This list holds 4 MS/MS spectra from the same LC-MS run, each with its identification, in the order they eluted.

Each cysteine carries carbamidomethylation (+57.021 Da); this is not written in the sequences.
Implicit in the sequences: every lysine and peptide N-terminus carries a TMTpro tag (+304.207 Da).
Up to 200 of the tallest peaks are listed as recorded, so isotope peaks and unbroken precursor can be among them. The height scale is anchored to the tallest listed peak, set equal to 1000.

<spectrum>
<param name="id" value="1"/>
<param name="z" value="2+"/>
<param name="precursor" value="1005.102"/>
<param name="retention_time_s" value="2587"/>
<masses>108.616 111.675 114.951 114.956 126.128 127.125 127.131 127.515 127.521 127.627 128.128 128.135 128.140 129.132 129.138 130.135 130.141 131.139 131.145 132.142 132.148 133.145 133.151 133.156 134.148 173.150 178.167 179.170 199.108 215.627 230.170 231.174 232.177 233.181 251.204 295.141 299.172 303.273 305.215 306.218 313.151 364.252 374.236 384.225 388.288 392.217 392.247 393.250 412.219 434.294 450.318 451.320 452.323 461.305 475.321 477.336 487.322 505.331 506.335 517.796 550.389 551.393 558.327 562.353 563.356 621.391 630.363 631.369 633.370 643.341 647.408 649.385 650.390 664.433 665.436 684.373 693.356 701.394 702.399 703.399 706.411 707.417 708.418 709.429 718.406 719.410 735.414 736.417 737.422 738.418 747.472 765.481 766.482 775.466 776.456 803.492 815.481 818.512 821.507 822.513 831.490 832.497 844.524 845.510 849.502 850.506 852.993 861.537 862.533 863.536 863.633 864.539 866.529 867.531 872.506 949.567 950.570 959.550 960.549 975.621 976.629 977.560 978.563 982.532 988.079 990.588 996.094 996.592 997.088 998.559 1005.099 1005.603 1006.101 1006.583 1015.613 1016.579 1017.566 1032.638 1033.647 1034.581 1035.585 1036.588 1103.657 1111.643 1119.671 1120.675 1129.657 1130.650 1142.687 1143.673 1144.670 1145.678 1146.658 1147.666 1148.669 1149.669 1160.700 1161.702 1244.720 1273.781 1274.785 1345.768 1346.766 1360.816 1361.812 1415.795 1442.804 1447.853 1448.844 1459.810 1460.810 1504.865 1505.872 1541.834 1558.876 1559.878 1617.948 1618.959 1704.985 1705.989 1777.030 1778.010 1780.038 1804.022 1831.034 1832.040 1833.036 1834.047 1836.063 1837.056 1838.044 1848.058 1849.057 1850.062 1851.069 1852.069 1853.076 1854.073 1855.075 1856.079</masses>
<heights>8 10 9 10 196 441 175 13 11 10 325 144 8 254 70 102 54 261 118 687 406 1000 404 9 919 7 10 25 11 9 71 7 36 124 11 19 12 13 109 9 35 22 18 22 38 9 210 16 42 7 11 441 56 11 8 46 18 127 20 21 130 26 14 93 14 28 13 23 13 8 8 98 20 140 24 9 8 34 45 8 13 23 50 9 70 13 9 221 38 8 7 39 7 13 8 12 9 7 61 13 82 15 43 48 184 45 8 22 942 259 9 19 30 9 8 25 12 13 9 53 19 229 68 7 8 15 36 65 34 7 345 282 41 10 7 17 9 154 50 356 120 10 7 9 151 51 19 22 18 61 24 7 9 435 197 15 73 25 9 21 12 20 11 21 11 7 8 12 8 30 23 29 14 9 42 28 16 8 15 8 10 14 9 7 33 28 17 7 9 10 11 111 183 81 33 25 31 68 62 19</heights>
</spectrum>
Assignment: SLGSSIQGLPTNVK
Reliability: very strong
Runners-up: none
Elemental formula: C76[13C]14H155N19[15N]4O27
Share of listed intensity explained: 88%
Precursor neutral mass: 2008.189 Da
Order taken from the database: none
Peak identities: 126.128 (tag reporter) | 127.125 (tag reporter) | 127.131 (tag reporter) | 128.128 (tag reporter) | 128.135 (tag reporter) | 128.140 (tag reporter) | 129.132 (tag reporter) | 129.138 (tag reporter) | 130.135 (tag reporter) | 130.141 (tag reporter) | 131.139 (tag reporter) | 131.145 (tag reporter) | 132.142 (tag reporter) | 132.148 (tag reporter) | 133.145 (tag reporter) | 133.151 (tag reporter) | 133.156 (tag reporter) | 134.148 (tag reporter) | 199.108 (PT internal) | 295.141 (PTN-H2O internal) | 299.172 (IQG internal) | 305.215 (cleaved tag) | 306.218 (cleaved tag M+1) | 313.151 (PTN internal) | 364.252 (a1) | 392.247 (b1) | 393.250 (b1 M+1) | 412.219 (PTNV internal) | 434.294 (y1-NH3) | 451.320 (y1) | 452.323 (y1 M+1) | 477.336 (a2) | 487.322 (b2-H2O) | 505.331 (b2) | 506.335 (b2 M+1) | 550.389 (y2) | 551.393 (y2 M+1) | 562.353 (b3) | 563.356 (b3 M+1) | 621.391 (a4) | 631.369 (b4-H2O) | 647.408 (y3-NH3) | 649.385 (b4) | 650.390 (b4 M+1) | 664.433 (y3) | 665.436 (y3 M+1) | 708.418 (a5) | 718.406 (b5-H2O) | 719.410 (b5-H2O M+1) | 736.417 (b5) | 737.422 (b5 M+1) | 747.472 (y4-H2O) | 765.481 (y4) | 766.482 (y4 M+1) | 821.507 (a6) | 822.513 (a6 M+1) | 831.490 (b6-H2O) | 832.497 (b6-H2O M+1) | 844.524 (y5-H2O) | 845.510 (y5-NH3) | 849.502 (b6) | 850.506 (b6 M+1) | 862.533 (y5) | 863.536 (y5 M+1) | 864.539 (y5 M+2) | 949.567 (a7) | 950.570 (a7 M+1) | 959.550 (b7-H2O) | 960.549 (b7-H2O M+1) | 975.621 (y6) | 976.629 (y6 M+1) | 977.560 (b7) | 978.563 (b7 M+1) | 996.094 (p-H2O 2+) | 996.592 (p-NH3 2+) | 997.088 (p-NH3 2+ M+1) | 1005.099 (p 2+) | 1005.603 (p 2+ M+1) | 1006.101 (p 2+ M+2) | 1006.583 (a8) | 1015.613 (y7-NH3) | 1016.579 (b8-H2O) | 1032.638 (y7) | 1033.647 (y7 M+1) | 1034.581 (b8) | 1035.585 (b8 M+1) | 1036.588 (b8 M+2) | 1119.671 (a9) | 1120.675 (a9 M+1) | 1129.657 (b9-H2O) | 1130.650 (b9-NH3) | 1142.687 (y8-H2O) | 1143.673 (y8-NH3) | 1144.670 (y8-NH3 M+1) | 1145.678 (y8-NH3 M+2) | 1147.666 (b9) | 1148.669 (b9 M+1) | 1149.669 (b9 M+2) | 1160.700 (y8) | 1161.702 (y8 M+1) | 1244.720 (b10) | 1273.781 (y9) | 1274.785 (y9 M+1) | 1345.768 (b11) | 1346.766 (b11 M+1) | 1360.816 (y10) | 1361.812 (y10 M+1) | 1447.853 (y11) | 1448.844 (y11 M+1) | 1459.810 (b12) | 1460.810 (b12 M+1) | 1504.865 (y12) | 1505.872 (y12 M+1) | 1558.876 (b13) | 1559.878 (b13 M+1) | 1617.948 (y13) | 1618.959 (y13 M+1)

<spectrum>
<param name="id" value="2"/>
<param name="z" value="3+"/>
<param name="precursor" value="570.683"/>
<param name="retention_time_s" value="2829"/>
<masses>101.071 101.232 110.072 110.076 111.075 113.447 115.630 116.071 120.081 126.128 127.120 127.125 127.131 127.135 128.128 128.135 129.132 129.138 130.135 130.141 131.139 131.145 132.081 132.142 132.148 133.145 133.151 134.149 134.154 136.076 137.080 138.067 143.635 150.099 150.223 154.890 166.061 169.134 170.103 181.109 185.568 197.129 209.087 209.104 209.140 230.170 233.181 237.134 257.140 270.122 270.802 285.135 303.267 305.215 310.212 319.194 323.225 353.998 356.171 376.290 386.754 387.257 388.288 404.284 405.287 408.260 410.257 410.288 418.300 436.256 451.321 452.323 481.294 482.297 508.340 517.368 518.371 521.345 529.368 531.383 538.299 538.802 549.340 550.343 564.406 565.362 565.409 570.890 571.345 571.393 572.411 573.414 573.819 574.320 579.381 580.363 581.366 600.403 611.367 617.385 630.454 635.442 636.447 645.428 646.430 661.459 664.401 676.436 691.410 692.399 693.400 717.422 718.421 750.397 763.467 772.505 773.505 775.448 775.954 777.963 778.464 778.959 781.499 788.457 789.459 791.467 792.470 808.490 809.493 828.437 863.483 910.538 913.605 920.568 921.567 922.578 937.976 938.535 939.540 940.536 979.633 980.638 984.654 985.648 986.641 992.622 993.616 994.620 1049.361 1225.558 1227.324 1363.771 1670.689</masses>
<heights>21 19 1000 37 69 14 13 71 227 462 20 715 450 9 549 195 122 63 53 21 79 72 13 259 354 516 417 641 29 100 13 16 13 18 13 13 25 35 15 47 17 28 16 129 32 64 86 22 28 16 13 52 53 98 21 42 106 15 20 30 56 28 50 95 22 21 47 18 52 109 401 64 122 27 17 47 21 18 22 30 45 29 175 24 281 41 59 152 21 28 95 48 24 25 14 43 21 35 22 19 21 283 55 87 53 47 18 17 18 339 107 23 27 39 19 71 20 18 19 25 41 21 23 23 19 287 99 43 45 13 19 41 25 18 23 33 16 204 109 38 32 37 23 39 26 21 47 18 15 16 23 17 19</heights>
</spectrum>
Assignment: MLE(me)VFHAIK
Reliability: strong
Runners-up: none
Elemental formula: C68[13C]14H134N14[15N]4O18S
Share of listed intensity explained: 75%
Precursor neutral mass: 1709.027 Da
Order taken from the database: none
Peak identities: 110.072 (imm. H) | 111.075 (imm. H M+1) | 120.081 (imm. F) | 126.128 (tag reporter) | 127.120 (tag reporter) | 127.125 (tag reporter) | 127.131 (tag reporter) | 127.135 (tag reporter) | 128.128 (tag reporter) | 128.135 (tag reporter) | 129.132 (tag reporter) | 129.138 (tag reporter) | 130.135 (tag reporter) | 130.141 (tag reporter) | 131.139 (tag reporter) | 131.145 (tag reporter) | 132.142 (tag reporter) | 132.148 (tag reporter) | 133.145 (tag reporter) | 133.151 (tag reporter) | 134.149 (tag reporter) | 134.154 (tag reporter) | 181.109 (HA-CO internal) | 209.104 (HA internal) | 257.140 (FH-CO internal) | 285.135 (FH internal) | 305.215 (cleaved tag) | 356.171 (FHA internal) | 386.754 (y4 2+) | 387.257 (y4 2+ M+1) | 408.260 (a1) | 436.256 (b1) | 451.321 (y1) | 452.323 (y1 M+1) | 521.345 (a2) | 538.299 (b6 2+) | 538.802 (b6 2+ M+1) | 549.340 (b2) | 550.343 (b2 M+1) | 564.406 (y2) | 565.409 (y2 M+1) | 573.819 (b7 2+) | 574.320 (b7 2+ M+1) | 635.442 (y3) | 636.447 (y3 M+1) | 664.401 (a3) | 692.399 (b3) | 693.400 (b3 M+1) | 763.467 (a4) | 772.505 (y4) | 773.505 (y4 M+1) | 791.467 (b4) | 792.470 (b4 M+1) | 910.538 (a5) | 938.535 (b5) | 939.540 (b5 M+1) | 940.536 (b5 M+2)

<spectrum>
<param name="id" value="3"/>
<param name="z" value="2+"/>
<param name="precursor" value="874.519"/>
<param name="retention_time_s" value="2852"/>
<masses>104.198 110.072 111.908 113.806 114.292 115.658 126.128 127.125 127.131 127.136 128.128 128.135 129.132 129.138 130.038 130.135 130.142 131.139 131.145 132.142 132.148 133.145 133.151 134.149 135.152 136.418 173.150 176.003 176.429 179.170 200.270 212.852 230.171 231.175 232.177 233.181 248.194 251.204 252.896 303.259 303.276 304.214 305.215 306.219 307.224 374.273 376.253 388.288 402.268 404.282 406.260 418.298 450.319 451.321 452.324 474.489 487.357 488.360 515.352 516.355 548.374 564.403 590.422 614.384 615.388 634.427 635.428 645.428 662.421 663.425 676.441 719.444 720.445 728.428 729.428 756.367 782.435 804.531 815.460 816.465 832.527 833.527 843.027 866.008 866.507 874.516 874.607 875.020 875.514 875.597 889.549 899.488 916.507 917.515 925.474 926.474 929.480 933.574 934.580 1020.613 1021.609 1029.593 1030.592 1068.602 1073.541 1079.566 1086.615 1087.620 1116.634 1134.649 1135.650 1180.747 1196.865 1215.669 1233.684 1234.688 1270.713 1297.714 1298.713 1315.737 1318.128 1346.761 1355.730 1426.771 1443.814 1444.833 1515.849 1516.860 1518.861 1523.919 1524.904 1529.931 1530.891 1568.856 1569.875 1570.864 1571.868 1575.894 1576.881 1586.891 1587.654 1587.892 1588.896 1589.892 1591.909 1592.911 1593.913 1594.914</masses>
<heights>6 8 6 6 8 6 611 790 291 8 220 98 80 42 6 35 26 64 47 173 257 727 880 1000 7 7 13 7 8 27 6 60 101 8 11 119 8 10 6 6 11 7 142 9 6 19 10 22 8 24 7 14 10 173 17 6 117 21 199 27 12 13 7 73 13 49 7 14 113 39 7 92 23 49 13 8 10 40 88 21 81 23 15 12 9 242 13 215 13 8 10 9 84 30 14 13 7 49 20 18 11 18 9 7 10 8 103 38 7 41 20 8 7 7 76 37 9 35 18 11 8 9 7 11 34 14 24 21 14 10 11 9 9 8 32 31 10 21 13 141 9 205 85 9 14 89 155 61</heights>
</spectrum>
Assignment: PIFGLTSNYK
Reliability: very strong
Runners-up: none
Elemental formula: C70[13C]14H132N14[15N]4O21
Share of listed intensity explained: 81%
Precursor neutral mass: 1747.023 Da
Order taken from the database: none
Peak identities: 126.128 (tag reporter) | 127.125 (tag reporter) | 127.131 (tag reporter) | 127.136 (tag reporter) | 128.128 (tag reporter) | 128.135 (tag reporter) | 129.132 (tag reporter) | 129.138 (tag reporter) | 130.135 (tag reporter) | 130.142 (tag reporter) | 131.139 (tag reporter) | 131.145 (tag reporter) | 132.142 (tag reporter) | 132.148 (tag reporter) | 133.145 (tag reporter) | 133.151 (tag reporter) | 134.149 (tag reporter) | 135.152 (tag reporter) | 305.215 (cleaved tag) | 306.219 (cleaved tag M+1) | 374.273 (a1) | 402.268 (b1) | 451.321 (y1) | 452.324 (y1 M+1) | 487.357 (a2) | 488.360 (a2 M+1) | 515.352 (b2) | 516.355 (b2 M+1) | 614.384 (y2) | 615.388 (y2 M+1) | 634.427 (a3) | 635.428 (a3 M+1) | 662.421 (b3) | 663.425 (b3 M+1) | 719.444 (b4) | 720.445 (b4 M+1) | 728.428 (y3) | 729.428 (y3 M+1) | 804.531 (a5) | 815.460 (y4) | 816.465 (y4 M+1) | 832.527 (b5) | 833.527 (b5 M+1) | 866.008 (p-NH3 2+) | 866.507 (p-NH3 2+ M+1) | 874.516 (p 2+) | 875.020 (p 2+ M+1) | 875.514 (p 2+ M+2) | 899.488 (y5-NH3) | 916.507 (y5) | 917.515 (y5 M+1) | 933.574 (b6) | 934.580 (b6 M+1) | 1020.613 (b7) | 1021.609 (b7 M+1) | 1029.593 (y6) | 1030.592 (y6 M+1) | 1068.602 (y7-H2O) | 1086.615 (y7) | 1087.620 (y7 M+1) | 1116.634 (b8-H2O) | 1134.649 (b8) | 1135.650 (b8 M+1) | 1215.669 (y8-H2O) | 1233.684 (y8) | 1234.688 (y8 M+1) | 1297.714 (b9) | 1298.713 (b9 M+1) | 1346.761 (y9)

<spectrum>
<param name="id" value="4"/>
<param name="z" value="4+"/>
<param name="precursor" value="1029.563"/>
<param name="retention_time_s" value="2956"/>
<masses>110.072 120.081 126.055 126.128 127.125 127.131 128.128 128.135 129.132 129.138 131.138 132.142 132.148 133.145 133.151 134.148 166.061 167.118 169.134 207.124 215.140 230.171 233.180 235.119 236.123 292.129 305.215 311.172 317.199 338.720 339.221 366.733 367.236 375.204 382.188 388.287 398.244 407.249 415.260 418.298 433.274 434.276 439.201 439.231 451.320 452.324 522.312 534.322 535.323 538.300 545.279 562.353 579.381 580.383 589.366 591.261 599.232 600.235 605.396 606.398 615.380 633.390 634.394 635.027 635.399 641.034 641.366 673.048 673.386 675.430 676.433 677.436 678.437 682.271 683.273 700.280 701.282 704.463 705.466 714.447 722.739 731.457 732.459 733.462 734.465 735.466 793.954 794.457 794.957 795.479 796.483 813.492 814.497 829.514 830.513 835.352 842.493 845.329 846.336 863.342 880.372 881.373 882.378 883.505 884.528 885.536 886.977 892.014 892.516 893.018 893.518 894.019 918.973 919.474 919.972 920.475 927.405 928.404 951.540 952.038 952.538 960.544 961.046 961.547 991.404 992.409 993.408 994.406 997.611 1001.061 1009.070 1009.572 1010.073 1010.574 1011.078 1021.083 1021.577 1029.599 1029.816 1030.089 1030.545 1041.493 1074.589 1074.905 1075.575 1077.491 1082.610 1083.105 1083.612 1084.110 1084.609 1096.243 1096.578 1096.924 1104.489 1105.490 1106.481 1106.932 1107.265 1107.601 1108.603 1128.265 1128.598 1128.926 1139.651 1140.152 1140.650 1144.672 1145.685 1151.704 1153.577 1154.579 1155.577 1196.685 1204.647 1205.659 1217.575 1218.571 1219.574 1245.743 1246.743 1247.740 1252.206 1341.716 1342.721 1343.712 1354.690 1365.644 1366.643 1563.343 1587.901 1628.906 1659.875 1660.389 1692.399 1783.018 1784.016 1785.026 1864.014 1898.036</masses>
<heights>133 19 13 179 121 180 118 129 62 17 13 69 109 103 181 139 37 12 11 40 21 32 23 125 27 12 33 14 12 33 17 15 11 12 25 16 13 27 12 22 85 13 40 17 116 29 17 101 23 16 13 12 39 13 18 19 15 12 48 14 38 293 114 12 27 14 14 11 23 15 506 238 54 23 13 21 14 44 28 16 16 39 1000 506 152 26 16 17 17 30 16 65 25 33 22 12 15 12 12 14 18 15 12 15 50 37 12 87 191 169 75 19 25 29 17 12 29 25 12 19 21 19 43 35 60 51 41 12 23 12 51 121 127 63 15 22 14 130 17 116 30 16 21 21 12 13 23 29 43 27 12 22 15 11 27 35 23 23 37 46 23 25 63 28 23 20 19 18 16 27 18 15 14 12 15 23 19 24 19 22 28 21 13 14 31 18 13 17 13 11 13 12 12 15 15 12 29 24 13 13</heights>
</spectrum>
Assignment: QTVVPPPM(ox)CTYQLLFPHPVNQVTFLAHPQK picked at isotope +3
Reliability: very strong
Runners-up: none
Elemental formula: C178[13C]14H297N43[15N]4O48S2
Share of listed intensity explained: 76%
Precursor neutral mass: 4114.223 Da (M+3 peak)
Order taken from the database: P6-L14, P18-V19, N20-T23
Peak identities: 110.072 (imm. H) | 120.081 (imm. F) | 126.128 (tag reporter) | 127.125 (tag reporter) | 127.131 (tag reporter) | 128.128 (tag reporter) | 128.135 (tag reporter) | 129.132 (tag reporter) | 129.138 (tag reporter) | 131.138 (tag reporter) | 132.142 (tag reporter) | 132.148 (tag reporter) | 133.145 (tag reporter) | 133.151 (tag reporter) | 134.148 (tag reporter) | 207.124 (PH-CO internal) | 235.119 (PH internal) | 236.123 (PH internal M+1) | 292.129 (YQ internal) | 305.215 (cleaved tag) | 311.172 (PVN internal) | 338.720 (y3 2+) | 339.221 (y3 2+ M+1) | 382.188 (FPH internal) | 407.249 (y4 2+) | 433.274 (b1) | 434.276 (b1 M+1) | 439.201 (PPPM(ox) internal) | 439.231 (PVNQ internal) | 451.320 (y1) | 452.324 (y1 M+1) | 534.322 (b2) | 535.323 (b2 M+1) | 538.300 (PVNQV internal) | 562.353 (y2-NH3) | 579.381 (y2) | 580.383 (y2 M+1) | 599.232 (PPPM(ox)C internal) | 600.235 (PPPM(ox)C internal M+1) | 605.396 (a3) | 606.398 (a3 M+1) | 615.380 (b3-H2O) | 633.390 (b3) | 634.394 (b3 M+1) | 635.399 (b3 M+2) | 673.048 (y15 3+) | 673.386 (y15 3+ M+1) | 676.433 (y3) | 677.436 (y3 M+1) | 678.437 (y3 M+2) | 700.280 (PPPM(ox)CT internal) | 701.282 (PPPM(ox)CT internal M+1) | 704.463 (a4) | 705.466 (a4 M+1) | 714.447 (b4-H2O) | 732.459 (b4) | 733.462 (b4 M+1) | 734.465 (b4 M+2) | 735.466 (b4 M+3) | 793.954 (y11 2+) | 794.457 (y11 2+ M+1) | 794.957 (y11 2+ M+2) | 795.479 (y4-H2O) | 796.483 (y4-H2O M+1) | 813.492 (y4) | 814.497 (y4 M+1) | 829.514 (b5) | 830.513 (b5 M+1) | 883.505 (y13-NH3 2+) | 884.528 (y5) | 885.536 (y5 M+1) | 892.014 (y13 2+) | 892.516 (y13 2+ M+1) | 893.018 (y13 2+ M+2) | 893.518 (y13 2+ M+3) | 951.540 (y14-H2O 2+) | 952.038 (y14-NH3 2+) | 952.538 (y14-NH3 2+ M+1) | 960.544 (y14 2+) | 961.046 (y14 2+ M+1) | 961.547 (y14 2+ M+2) | 997.611 (y6) | 1009.070 (y15 2+) | 1009.572 (y15 2+ M+1) | 1010.073 (y15 2+ M+2) | 1010.574 (y15 2+ M+3) | 1082.610 (y16 2+) | 1083.105 (y16 2+ M+1) | 1083.612 (y16 2+ M+2) | 1084.110 (y16 2+ M+3) | 1144.672 (y7) | 1145.685 (y7 M+1) | 1783.018 (y13) | 1784.016 (y13 M+1) | 1785.026 (y13 M+2)

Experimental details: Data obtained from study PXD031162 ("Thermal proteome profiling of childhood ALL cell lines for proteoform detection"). Sample: Homo sapiens. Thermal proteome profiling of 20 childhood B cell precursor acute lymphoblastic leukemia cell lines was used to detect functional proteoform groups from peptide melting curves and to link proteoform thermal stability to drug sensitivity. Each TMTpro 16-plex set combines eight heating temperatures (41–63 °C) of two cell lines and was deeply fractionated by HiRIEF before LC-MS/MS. The digestion used trypsin. MS instrument: Q Exactive HF | fragmentation: HCD.